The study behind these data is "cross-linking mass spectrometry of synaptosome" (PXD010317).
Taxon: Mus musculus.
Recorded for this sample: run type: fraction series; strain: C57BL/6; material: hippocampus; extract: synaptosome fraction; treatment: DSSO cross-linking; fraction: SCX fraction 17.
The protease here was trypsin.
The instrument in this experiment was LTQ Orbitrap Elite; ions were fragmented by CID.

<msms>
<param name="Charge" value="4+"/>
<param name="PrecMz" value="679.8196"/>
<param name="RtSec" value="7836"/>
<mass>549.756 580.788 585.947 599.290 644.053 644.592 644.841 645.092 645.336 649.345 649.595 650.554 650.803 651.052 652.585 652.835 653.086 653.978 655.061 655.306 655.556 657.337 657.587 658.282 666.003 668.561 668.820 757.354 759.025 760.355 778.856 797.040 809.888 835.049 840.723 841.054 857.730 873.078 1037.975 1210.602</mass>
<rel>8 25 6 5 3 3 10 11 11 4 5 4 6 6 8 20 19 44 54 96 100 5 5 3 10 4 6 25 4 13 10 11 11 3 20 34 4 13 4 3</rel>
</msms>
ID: VPMNTVDFGHVTEEWRDLQS[Formyl]AEK - doubtful
Measured neutral mass: 2715.249 Da
Interpreted peaks:
549.756	b10++
580.788	y9++
585.947	y14+++
599.290	b11++
653.978	y16+++
658.282	PMNTVD internal
757.354	b7+
759.025	y19+++
760.355	y12++
778.856	b14++
797.040	y20+++
809.888	y13++
840.723	y21+++
841.054	y21+++ M+1
873.078	y22+++
1037.975	y17++